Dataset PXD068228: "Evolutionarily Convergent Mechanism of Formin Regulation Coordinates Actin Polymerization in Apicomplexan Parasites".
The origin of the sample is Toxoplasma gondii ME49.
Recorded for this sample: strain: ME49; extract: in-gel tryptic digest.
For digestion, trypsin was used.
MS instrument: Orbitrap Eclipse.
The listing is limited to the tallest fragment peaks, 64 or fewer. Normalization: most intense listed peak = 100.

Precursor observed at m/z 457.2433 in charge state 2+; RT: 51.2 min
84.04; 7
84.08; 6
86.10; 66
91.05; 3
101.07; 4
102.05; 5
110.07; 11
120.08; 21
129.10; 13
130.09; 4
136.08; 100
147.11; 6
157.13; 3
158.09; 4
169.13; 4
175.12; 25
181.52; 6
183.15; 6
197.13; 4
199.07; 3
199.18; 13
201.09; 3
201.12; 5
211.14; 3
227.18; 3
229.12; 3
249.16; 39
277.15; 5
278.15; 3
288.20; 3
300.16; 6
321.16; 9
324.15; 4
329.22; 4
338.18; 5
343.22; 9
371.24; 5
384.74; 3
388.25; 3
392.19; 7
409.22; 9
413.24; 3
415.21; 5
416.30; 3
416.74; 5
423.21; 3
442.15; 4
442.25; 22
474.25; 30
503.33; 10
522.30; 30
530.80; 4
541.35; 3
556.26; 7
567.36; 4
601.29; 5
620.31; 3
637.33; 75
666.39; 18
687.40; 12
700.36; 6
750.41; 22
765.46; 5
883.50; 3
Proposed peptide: YLDLAYR (0.99)
Precursor mass error: +1.7 ppm; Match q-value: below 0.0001; Protein match: START-2 domain protein (TGME49_252430, S8FAR3); Residues: 535-541; Taxon: Toxoplasma gondii; Residues the ladder does not order: none
Ions assigned: 175.12 y1; 338.18 y2; 409.22 y3; 522.30 y4; 637.33 y5; 750.41 y6; 277.15 b2; 392.19 b3; 158.09 y1-17; 321.16 y2-17; 620.31 y5-17; 249.16 a2; 201.12 LD-28 internal; 229.12 LD internal; 300.16 DLA internal; 413.24 LDLA internal; 86.10 Imm-L/I; 136.08 Imm-Y